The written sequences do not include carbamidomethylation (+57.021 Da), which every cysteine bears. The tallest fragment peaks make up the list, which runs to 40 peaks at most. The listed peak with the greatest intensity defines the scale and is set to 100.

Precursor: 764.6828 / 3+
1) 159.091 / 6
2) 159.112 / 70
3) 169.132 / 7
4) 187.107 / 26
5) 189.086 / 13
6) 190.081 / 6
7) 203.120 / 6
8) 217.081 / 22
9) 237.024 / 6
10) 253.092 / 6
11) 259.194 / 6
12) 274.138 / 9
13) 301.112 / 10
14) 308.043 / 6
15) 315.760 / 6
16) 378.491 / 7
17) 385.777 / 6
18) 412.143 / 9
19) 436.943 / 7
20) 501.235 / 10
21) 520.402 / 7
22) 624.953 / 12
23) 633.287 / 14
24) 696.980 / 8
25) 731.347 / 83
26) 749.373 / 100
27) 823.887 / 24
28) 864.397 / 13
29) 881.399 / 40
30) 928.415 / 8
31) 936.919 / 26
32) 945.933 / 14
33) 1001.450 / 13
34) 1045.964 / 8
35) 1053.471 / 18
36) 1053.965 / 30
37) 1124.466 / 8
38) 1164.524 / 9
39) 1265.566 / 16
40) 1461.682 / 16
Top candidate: SVSEQN[Deamidated]GQPVTYHDPCFLGR (98%)
Mods: deamidation on N6; Molecular formula: C98H146N28O34S; Theoretical neutral mass: 2291.0277 Da; Matched intensity: 80%; Bonds covered: 10 of 19; Taxon: Mycolicibacterium smegmatis; Observed mass: 2291.027 Da
Peak labels: 159.112 (a2+); 187.107 (b2+); 189.086 (SE-CO internal); 217.081 (SE internal); 253.092 (HD internal); 274.138 (b3+); 301.112 (QN[Deamidated]G internal); 501.235 (y8++); 633.287 (y10++); 731.347 (y12++); 749.373 (y6+); 823.887 (y14++); 864.397 (y7+); 881.399 (y15++); 936.919 (y16-NH3++); 1001.450 (y8+); 1053.471 (y18++); 1053.965 (y18++ iso1); 1164.524 (y9+); 1265.566 (y10+); 1461.682 (y12+)

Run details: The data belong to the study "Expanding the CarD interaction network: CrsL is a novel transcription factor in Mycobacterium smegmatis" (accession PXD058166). This sample is of Mycolicibacterium smegmatis origin. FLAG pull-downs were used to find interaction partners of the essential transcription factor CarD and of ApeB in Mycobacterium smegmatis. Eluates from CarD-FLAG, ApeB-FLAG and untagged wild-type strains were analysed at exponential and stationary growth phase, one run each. Sample conditions: material: cells; genotype: CarD-FLAG; treatment: anhydrotetracycline induction; dose: 1 ng/mL anhydrotetracycline; time: stationary phase (24 h); medium: Middlebrook 7H9 with 0.2% glycerol and 0.05% Tween 80; extract: anti-FLAG immunoprecipitation eluate. The peptides result from digestion with trypsin. Which instrument and fragmentation? Orbitrap Fusion Lumos and HCD.